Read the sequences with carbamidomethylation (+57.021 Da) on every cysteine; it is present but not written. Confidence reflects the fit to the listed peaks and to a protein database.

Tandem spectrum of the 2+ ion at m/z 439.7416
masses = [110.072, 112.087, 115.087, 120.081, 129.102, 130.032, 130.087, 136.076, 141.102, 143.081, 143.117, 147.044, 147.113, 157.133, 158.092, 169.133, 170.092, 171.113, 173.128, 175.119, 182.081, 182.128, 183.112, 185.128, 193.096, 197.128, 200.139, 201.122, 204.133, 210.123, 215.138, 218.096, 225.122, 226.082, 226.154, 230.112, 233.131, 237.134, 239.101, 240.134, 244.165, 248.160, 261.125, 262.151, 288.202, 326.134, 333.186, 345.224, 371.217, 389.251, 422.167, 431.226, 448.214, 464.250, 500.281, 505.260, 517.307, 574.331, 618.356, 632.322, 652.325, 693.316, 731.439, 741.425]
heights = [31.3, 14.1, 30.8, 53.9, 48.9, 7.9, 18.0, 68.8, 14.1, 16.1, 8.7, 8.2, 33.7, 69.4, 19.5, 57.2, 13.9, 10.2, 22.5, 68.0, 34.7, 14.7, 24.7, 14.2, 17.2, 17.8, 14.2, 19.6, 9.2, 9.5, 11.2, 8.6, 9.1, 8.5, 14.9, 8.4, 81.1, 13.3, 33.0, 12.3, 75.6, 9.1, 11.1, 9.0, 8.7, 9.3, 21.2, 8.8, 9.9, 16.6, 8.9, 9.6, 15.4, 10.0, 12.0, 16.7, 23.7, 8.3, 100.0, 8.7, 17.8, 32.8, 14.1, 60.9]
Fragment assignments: 112.09 = immonium R-NH3 | 158.09 = y1-NH3 | 175.12 = y1 | 197.13 = b2-CH4SO | 233.13 = a2 | 261.13 = b2 | 288.20 = y2 | 389.25 = y3 | 431.23 = precursor-NH3 2+ | 500.28 = y4-NH3 | 517.31 = y4 | 618.36 = y5 | 731.44 = y6
Top candidate: M[+15.9949]ITQTLR
Match probability: 0.99
PTMs: oxidation on M1 | Mass error: -0.6 ppm | Matched intensity: 26% | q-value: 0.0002 | Observed mass: 877.469 Da | Residues whose order the peaks leave open: none

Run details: Proteins were cut into peptides with trypsin. The instrument was Q Exactive, and the fragmentation method was HCD.